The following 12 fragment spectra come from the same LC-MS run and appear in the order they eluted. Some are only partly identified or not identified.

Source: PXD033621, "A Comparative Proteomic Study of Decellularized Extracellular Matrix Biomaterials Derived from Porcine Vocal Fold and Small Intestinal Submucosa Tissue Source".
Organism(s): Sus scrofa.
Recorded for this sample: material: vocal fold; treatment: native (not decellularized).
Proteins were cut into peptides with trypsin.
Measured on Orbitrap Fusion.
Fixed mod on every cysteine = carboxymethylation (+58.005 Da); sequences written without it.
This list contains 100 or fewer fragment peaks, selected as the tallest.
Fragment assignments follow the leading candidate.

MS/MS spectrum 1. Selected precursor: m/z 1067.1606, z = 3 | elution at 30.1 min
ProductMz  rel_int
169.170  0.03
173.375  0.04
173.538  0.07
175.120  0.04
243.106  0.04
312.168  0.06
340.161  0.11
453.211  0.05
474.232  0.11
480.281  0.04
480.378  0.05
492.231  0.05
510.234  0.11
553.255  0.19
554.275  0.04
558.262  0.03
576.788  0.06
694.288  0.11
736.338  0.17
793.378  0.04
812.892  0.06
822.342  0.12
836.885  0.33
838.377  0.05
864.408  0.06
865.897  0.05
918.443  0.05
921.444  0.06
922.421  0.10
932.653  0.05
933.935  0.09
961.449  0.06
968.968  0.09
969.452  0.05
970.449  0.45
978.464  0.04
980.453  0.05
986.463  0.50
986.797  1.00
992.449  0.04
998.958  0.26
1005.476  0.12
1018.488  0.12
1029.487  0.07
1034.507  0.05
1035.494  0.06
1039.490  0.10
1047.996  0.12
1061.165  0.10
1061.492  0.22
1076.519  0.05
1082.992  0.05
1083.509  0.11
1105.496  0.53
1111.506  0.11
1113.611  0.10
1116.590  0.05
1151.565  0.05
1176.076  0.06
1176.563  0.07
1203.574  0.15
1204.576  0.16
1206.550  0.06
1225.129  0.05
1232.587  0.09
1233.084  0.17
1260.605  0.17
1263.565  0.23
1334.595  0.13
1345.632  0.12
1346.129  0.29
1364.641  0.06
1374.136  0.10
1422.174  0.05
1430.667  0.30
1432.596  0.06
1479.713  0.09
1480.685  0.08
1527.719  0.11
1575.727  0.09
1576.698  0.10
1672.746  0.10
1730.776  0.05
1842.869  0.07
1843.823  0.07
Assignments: y1 175.120; b4 243.106; a5 312.168; b5 340.161; b6 453.211; y4 474.232; b7 510.234; b14-NH3++ 558.262; b9 736.338; y17++ 836.885; b12-NH3 961.449; y20++ 970.449; b12 978.464; y21++ 998.958; b25++ 1005.476; b13 1035.494; precursor-H2O+++ 1061.165; precursor-NH3+++ 1061.492; y23++ 1082.992; y24++ 1111.506; b15 1203.574; b15 M+1 1204.576; y27++ 1232.587; y27++ M+1 1233.084; b16 1260.605; y29++ 1345.632; y29++ M+1 1346.129; y30++ 1374.136; y31-NH3++ 1422.174; y31++ 1430.667; b19 1527.719; y17 1672.746
Proposed peptide: GGAGPP[Oxidation]GPEGGKGPAGPP[Oxidation]GP[Oxidation]P[Oxidation]GAAGTP[Oxidation]GLQGM[Oxidation]P[Oxidation]GER
Match confidence: 35%
Observed mass: 3198.460 Da

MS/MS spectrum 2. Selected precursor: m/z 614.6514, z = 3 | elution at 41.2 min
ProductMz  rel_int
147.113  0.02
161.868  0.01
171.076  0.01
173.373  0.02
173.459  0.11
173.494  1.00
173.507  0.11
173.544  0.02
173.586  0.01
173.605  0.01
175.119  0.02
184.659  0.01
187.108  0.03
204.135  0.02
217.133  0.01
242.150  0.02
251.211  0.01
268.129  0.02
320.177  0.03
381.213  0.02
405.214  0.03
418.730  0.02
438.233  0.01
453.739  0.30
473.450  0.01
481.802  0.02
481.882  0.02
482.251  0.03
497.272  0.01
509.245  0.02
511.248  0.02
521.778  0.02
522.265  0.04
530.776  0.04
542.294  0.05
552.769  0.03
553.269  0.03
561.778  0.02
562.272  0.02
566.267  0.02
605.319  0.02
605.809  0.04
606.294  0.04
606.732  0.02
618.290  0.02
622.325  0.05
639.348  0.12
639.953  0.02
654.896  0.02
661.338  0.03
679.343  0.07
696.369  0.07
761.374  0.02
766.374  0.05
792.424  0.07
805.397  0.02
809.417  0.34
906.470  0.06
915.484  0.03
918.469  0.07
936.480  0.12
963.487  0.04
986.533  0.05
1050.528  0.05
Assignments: y1 147.113; internal P[Oxidation]G 171.076; y2-NH3 187.108; y2 204.135; internal GPP[Oxidation] 268.129; y7++ 320.177; b4 381.213; y9++ 405.214; b5 438.233; y10++ 453.739; y11++ 482.251; y6 542.294; b7 622.325; y7 639.348; b8-H2O 661.338; b8 679.343; y8 696.369; b9 792.424; y9 809.417; y10 906.470; b11-H2O 918.469; b11 936.480; y11 963.487; y12 1050.528
Proposed peptide: IGPP[Oxidation]GPSGISGPP[Oxidation]GPP[Oxidation]GPAGK
Match confidence: 65%
Observed mass: 1840.932 Da

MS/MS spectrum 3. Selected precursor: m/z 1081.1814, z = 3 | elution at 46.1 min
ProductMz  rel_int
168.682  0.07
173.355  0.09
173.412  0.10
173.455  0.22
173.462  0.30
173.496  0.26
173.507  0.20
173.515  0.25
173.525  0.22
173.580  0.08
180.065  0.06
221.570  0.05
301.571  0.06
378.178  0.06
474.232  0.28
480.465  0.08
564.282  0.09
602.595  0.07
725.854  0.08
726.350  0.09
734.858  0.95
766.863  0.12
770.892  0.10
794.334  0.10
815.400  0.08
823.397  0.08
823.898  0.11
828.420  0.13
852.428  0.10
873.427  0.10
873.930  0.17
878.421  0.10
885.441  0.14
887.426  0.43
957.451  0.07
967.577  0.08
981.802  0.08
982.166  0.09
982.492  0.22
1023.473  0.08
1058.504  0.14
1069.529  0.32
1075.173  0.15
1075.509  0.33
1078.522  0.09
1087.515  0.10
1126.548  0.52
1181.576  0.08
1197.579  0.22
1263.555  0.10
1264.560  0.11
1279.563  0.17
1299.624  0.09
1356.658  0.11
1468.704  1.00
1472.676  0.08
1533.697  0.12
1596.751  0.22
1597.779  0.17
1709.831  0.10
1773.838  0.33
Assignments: b5-H2O 378.178; y4 474.232; y16-H2O++ 725.854; y16-NH3++ 726.350; y16++ 734.858; b17++ 766.863; b9 794.334; b18++ 823.397; b18++ M+1 823.898; y8 828.420; b20-H2O++ 878.421; y9 885.441; b20++ 887.426; b24++ 1058.504; y11 1069.529; precursor-H2O+++ 1075.173; precursor-NH3+++ 1075.509; y12 1126.548; y13 1197.579; b14 1279.563; b30++ 1299.624; y16 1468.704; y18 1596.751; y19 1709.831; b20 1773.838
Proposed peptide: GPSGPP[Oxidation]GP[Oxidation]DGNKGEPGVLGAP[Oxidation]GTAGPSGPSGLP[Oxidation]GER
Match confidence: 15%
Alternative assignments: GPSGPP[Oxidation]GPDGNKGEP[Oxidation]GVLGAP[Oxidation]GTAGPSGPSGLP[Oxidation]GER (prob. 15%)
Positional isomers that this scan does not fully resolve.
Observed mass: 3240.522 Da

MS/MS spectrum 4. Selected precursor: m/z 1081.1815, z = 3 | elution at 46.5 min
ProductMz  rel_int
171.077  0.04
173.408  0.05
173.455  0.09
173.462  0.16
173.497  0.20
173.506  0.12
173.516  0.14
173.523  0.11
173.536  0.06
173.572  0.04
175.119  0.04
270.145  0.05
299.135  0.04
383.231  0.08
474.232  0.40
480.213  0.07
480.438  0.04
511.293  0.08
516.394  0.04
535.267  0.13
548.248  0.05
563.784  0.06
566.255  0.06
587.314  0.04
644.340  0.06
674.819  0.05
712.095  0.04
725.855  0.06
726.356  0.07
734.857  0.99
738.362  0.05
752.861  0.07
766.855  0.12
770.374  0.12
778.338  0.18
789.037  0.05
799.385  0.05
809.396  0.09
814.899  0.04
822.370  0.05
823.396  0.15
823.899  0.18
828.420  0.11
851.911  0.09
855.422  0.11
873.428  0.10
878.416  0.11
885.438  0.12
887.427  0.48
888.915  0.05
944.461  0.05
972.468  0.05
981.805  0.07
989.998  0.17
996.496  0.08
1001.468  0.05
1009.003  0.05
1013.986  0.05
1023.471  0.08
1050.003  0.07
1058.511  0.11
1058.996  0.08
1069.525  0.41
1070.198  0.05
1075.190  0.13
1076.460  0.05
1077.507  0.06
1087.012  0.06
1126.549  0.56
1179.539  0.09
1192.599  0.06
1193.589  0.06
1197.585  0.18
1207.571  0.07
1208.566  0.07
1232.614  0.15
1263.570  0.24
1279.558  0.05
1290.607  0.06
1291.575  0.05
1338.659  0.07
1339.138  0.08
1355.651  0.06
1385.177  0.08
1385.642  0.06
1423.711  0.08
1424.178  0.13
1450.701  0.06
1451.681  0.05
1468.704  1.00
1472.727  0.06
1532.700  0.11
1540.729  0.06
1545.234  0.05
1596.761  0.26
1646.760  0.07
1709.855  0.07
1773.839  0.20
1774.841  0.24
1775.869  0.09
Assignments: internal P[Oxidation]G 171.077; y1 175.119; internal P[Oxidation]GV 270.145; b4 299.135; internal P[Oxidation]GVL 383.231; y4 474.232; internal PP[Oxidation]GPD 480.213; y11++ 535.267; b7-H2O 548.248; y12++ 563.784; b7 566.255; y5 587.314; y6 644.340; y16-H2O++ 725.855; y16-H2O++ M+1 726.356; y16++ 734.857; b17++ 766.855; y17++ 770.374; b9 778.338; b18++ 823.396; b18++ M+1 823.899; y8 828.420; b19++ 851.911; y19++ 855.422; b20-H2O++ 878.416; y9 885.438; b20++ 887.427; y10 972.468; y22++ 989.998; b23-H2O++ 1013.986; b24-NH3++ 1050.003; b24++ 1058.511; y11 1069.525; precursor-H2O+++ 1075.190; b12 1077.507; b25++ 1087.012; y12 1126.549; y13 1197.585; b28++ 1207.571; y27++ 1232.614; b14 1263.570; b30-H2O++ 1290.607; y29++ 1338.659; y15 1355.651; y16-H2O 1450.701; y16-NH3 1451.681; y16 1468.704; b17 1532.700; y18 1596.761; y19 1709.855; b20 1773.839; b20 M+1 1774.841
Proposed peptide: GPSGPP[Oxidation]GPDGNKGEP[Oxidation]GVLGAP[Oxidation]GTAGPSGPSGLP[Oxidation]GER
Match confidence: 60%
Alternative assignments: GP[Oxidation]SGPPGPDGNKGEP[Oxidation]GVLGAP[Oxidation]GTAGPSGPSGLP[Oxidation]GER (prob. 10%)
Positional isomers that this scan does not fully resolve.
Observed mass: 3240.523 Da

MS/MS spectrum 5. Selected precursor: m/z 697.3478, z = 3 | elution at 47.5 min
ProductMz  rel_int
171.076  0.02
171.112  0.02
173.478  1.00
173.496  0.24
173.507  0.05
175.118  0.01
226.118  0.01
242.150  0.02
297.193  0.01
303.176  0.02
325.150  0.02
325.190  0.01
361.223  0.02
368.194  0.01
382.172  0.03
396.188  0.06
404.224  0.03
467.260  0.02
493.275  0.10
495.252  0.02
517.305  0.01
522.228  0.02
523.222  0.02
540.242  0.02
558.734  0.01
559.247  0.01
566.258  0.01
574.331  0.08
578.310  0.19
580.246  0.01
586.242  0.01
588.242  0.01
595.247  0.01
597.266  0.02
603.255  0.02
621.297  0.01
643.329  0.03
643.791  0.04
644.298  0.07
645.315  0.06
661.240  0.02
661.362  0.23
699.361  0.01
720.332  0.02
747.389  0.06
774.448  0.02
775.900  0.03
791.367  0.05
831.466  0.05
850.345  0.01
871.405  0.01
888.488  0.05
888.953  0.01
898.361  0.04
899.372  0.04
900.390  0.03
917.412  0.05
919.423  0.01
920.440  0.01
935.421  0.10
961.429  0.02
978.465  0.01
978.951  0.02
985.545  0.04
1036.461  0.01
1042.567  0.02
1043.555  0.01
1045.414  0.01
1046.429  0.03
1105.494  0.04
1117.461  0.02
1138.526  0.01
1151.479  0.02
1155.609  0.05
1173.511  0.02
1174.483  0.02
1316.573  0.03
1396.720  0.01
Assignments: y1 175.118; y3 303.176; internal GPP[Oxidation]G 325.150; internal PGGI 325.190; internal P[Oxidation]GPGG 382.172; internal P[Oxidation]GPQ 396.188; y4 404.224; y11++ 493.275; y5 517.305; b6-H2O 522.228; b6-NH3 523.222; b6 540.242; y6 574.331; y13++ 578.310; b7 597.266; y7 661.362; y17++ 747.389; y8 774.448; y18++ 775.900; y9 831.466; y10 888.488; b11-H2O 917.412; b11 935.421; y11 985.545; y12 1042.567; b13 1105.494; y13 1155.609; b16 1316.573; y16 1396.720
Proposed peptide: GSP[Oxidation]GPQGPP[Oxidation]GAP[Oxidation]GPGGISGITGAR
Match confidence: 60%
Observed mass: 2089.022 Da

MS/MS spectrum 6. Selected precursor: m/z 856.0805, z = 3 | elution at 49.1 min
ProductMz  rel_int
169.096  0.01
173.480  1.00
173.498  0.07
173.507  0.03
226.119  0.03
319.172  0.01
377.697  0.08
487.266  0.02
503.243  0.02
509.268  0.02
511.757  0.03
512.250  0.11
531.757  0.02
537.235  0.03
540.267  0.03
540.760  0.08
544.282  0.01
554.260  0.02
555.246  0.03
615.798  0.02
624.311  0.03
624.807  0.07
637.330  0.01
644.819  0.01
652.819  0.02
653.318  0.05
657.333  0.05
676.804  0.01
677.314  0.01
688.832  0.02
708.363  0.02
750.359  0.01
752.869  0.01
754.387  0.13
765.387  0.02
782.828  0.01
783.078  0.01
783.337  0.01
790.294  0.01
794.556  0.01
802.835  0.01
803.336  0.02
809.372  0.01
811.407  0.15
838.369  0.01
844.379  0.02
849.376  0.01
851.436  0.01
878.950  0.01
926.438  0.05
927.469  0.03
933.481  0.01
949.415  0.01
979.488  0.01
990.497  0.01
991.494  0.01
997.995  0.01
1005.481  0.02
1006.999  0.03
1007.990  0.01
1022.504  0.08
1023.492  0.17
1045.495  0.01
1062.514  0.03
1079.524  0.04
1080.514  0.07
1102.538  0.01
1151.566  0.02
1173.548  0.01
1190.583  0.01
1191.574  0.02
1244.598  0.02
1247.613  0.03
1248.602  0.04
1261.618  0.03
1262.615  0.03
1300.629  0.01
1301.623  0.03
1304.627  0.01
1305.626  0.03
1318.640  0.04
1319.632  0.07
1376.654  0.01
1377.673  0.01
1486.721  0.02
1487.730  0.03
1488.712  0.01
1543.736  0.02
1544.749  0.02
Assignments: none
Proposed peptide: unknown
Observed mass: 2565.220 Da

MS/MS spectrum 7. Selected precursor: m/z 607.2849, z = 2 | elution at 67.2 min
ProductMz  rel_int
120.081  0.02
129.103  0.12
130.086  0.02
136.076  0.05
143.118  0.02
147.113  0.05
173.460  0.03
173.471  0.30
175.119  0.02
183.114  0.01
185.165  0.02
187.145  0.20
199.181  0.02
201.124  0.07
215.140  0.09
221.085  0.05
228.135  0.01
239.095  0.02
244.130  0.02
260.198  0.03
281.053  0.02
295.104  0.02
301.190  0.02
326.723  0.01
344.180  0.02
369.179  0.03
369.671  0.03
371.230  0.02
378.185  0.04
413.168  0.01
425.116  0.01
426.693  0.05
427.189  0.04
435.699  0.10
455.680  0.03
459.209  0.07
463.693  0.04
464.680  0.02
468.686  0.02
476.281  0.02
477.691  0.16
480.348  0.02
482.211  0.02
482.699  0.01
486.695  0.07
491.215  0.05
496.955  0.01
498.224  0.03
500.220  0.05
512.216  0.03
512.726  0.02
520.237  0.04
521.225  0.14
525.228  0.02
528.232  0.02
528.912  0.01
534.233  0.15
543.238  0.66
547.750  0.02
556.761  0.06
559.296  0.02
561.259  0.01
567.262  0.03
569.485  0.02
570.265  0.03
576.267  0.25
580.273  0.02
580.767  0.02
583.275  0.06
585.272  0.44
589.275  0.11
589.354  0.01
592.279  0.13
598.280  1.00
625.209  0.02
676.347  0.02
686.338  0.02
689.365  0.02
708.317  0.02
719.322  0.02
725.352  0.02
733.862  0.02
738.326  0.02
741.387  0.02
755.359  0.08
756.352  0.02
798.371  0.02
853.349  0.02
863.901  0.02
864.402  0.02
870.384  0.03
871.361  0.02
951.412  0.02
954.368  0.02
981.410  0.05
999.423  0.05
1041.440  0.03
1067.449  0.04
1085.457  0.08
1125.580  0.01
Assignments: none
Proposed peptide: no peptide assigned
Observed mass: 1212.555 Da

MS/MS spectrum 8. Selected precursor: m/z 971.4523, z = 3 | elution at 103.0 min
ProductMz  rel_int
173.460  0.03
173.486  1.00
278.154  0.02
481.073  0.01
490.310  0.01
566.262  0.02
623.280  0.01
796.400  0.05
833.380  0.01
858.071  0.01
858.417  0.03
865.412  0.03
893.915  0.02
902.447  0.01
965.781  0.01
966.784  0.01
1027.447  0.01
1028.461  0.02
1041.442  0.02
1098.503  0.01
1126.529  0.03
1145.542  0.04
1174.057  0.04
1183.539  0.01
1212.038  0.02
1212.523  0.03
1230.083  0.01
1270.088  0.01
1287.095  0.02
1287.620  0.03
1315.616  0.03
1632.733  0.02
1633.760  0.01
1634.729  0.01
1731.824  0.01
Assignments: y2 278.154; y4 490.310; b6 566.262; b7 623.280; b9 833.380; y15++ 865.412; y16++ 893.915; precursor-NH3+++ 965.781; b11 1027.447; b21++ 1041.442; b12 1126.529; y21++ 1145.542; y22++ 1174.057; b13 1183.539; b24++ 1212.038; y14 1632.733
Proposed peptide: GPEGPQGPP[Oxidation]GHVGPP[Oxidation]GPDECEILDIVMK
Match confidence: 35%
Observed mass: 2911.335 Da

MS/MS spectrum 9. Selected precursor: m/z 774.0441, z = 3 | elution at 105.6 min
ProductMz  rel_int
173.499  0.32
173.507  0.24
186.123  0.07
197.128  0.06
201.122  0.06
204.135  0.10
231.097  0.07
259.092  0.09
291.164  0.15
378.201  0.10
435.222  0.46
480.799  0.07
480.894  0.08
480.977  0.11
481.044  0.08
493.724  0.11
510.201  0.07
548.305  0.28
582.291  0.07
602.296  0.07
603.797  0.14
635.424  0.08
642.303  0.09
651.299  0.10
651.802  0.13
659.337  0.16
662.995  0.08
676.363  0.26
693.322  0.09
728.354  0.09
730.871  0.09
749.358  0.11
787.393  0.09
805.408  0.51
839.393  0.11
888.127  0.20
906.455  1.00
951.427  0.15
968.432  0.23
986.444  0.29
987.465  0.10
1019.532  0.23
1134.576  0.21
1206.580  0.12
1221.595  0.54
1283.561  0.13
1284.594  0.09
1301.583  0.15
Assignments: y2-H2O 186.123; internal IS 201.122; y2 204.135; internal TE 231.097; internal EE 259.092; y3 291.164; y4 378.201; y5 435.222; b8++ 493.724; y6 548.305; b5-H2O 582.291; y12-H2O++ 602.296; b11-H2O++ 642.303; b11++ 651.299; b11++ M+1 651.802; y7-NH3 659.337; y7 676.363; b6 728.354; b13-H2O++ 749.358; y8-H2O 787.393; y8 805.408; b7-H2O 839.393; y9 906.455; b8-H2O 968.432; b8 986.444; y10 1019.532; y11 1134.576; y12 1221.595; b11-H2O 1283.561; b11 1301.583
Proposed peptide: EN[Deamidated]KNLQEEISDLTEQLGSSGK
Match confidence: 50%
Alternative assignments: ENKN[Deamidated]LQEEISDLTEQLGSSGK (prob. 45%)
Positional isomers that this scan does not fully resolve.
Observed mass: 2319.110 Da

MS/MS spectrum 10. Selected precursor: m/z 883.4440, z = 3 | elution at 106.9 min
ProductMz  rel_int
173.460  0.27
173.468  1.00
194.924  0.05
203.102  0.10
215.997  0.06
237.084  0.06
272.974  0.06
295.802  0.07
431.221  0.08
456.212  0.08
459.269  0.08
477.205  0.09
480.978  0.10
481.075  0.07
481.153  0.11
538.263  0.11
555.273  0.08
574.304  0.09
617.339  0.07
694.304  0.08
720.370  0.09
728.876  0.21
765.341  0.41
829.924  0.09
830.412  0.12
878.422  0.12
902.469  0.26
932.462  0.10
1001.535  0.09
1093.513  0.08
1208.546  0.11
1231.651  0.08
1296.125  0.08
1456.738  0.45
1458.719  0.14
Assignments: internal PETQ 456.212; y4 459.269; internal PETQV 555.273; b7 694.304; y13-NH3++ 720.370; y13++ 728.876; b8 765.341; b9 878.422; y8 902.469; y9 1001.535; b11 1093.513; y13 1456.738
Proposed peptide: GTATYAQ[Deamidated]ALQSVPETQVSQLDNGLR
Match confidence: 70%
Observed mass: 2647.310 Da

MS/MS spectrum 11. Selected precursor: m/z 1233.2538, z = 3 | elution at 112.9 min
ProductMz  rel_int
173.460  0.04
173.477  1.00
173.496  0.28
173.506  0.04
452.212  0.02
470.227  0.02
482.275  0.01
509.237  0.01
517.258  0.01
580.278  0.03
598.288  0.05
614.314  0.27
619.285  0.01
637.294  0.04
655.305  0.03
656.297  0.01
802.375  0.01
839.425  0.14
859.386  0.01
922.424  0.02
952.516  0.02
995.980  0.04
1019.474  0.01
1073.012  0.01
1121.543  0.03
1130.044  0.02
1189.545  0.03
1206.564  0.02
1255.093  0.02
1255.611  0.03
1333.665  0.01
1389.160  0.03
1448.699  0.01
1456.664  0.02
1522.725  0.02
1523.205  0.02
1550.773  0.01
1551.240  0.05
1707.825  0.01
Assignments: y4 517.258; b7-H2O 580.278; b7 598.288; y5 614.314; b8-H2O 637.294; b8 655.305; y7 839.425; b11 922.424; y8 952.516; y18++ 995.980; b12 1019.474; y20++ 1073.012; y21++ 1121.543; b14 1189.545; y23++ 1206.564; y24++ 1255.093; y11 1333.665; y12 1448.699; b17 1456.664
Proposed peptide: TGDAGPVGPP[Oxidation]GPP[Oxidation]GPP[Oxidation]GPPGPPSGGFDFSFLPQPP[Oxidation]QEK
Match confidence: 35%
Observed mass: 3696.740 Da

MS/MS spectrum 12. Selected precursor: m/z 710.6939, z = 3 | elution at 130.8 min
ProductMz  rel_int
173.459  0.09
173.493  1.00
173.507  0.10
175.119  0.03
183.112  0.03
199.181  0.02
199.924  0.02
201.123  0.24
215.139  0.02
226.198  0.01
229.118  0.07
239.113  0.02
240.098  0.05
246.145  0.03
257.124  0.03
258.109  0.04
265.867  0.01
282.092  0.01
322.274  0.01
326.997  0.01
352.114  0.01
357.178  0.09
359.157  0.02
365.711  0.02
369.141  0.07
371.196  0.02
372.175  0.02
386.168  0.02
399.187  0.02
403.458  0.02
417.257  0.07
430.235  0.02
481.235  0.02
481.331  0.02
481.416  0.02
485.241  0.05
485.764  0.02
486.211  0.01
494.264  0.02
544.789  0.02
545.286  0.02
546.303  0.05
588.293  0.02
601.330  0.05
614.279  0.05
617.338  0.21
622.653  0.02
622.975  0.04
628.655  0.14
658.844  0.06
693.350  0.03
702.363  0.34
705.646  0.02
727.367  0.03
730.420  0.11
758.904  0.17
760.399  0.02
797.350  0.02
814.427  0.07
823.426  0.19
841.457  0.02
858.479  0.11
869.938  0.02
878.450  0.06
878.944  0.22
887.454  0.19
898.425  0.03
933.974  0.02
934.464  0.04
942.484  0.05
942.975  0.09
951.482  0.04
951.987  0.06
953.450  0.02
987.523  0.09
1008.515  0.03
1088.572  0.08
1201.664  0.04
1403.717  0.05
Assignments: y1 175.119; a2 201.123; internal LT 215.139; b2 229.118; internal QE-H2O 240.098; internal QQ 257.124; internal QE 258.109; b3 357.178; internal TEQ 359.157; y7++ 365.711; internal QEI 371.196; internal QQE 386.168; y4 417.257; b4 485.241; y9++ 494.264; y10++ 544.789; y10++ M+1 545.286; y5 546.303; y11++ 601.330; b5 614.279; y6 617.338; y12++ 658.844; y13-H2O++ 693.350; y13++ 702.363; b6 727.367; y7 730.420; y14++ 758.904; y15-H2O++ 814.427; y15++ 823.426; y8-NH3 841.457; y8 858.479; y16-H2O++ 878.450; y16-NH3++ 878.944; y16++ 887.454; y17-H2O++ 942.484; y17-NH3++ 942.975; y17++ 951.482; y17++ M+1 951.987; y9 987.523; y10 1088.572; y11 1201.664; y13 1403.717
Proposed peptide: N[Deamidated]LQQEISDLTEQIAEGGKR
Match confidence: 99%
Backbone bonds with an ion: 15 of 18; Observed mass: 2129.060 Da; Residues whose order the peaks leave open: N1-L2, G16-K18